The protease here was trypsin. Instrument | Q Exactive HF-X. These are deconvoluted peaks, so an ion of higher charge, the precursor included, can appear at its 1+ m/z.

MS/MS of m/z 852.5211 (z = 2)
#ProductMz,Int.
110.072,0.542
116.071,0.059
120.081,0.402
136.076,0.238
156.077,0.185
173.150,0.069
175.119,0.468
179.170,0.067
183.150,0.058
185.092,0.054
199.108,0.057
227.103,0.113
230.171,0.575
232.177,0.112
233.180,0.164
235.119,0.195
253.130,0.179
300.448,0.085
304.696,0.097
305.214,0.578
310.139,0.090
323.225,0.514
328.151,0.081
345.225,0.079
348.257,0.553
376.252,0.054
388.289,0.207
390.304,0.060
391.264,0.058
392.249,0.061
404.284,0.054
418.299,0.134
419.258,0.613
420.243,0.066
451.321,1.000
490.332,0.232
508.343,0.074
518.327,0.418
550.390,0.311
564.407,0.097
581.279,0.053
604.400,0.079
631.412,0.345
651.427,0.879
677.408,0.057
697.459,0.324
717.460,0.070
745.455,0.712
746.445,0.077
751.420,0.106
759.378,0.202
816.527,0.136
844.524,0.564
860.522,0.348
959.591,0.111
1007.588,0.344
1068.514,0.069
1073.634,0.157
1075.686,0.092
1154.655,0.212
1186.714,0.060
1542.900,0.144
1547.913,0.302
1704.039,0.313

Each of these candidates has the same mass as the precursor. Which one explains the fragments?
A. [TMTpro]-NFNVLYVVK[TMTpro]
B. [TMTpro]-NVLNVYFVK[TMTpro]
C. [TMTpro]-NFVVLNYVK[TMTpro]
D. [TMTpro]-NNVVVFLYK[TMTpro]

B fits best. Matches (b and y ions) = 4 for A, 14 for B, 4 for C and 2 for D.

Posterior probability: 99%
Annotated peaks: 120.081: Imm-F | 136.076: Imm-Y | 305.214: cleaved tag | 391.264: a1 | 419.258: b1 | 451.321: y1 | 490.332: a2 | 518.327: b2 | 550.390: y2 | 631.412: b3 | 697.459: y3 | 717.460: a4 | 745.455: b4 | 816.527: a5 | 844.524: b5 | 860.522: y4 | 959.591: y5 | 1007.588: b6 | 1073.634: y6 | 1154.655: b7 | 1186.714: y7 | 1704.039: prec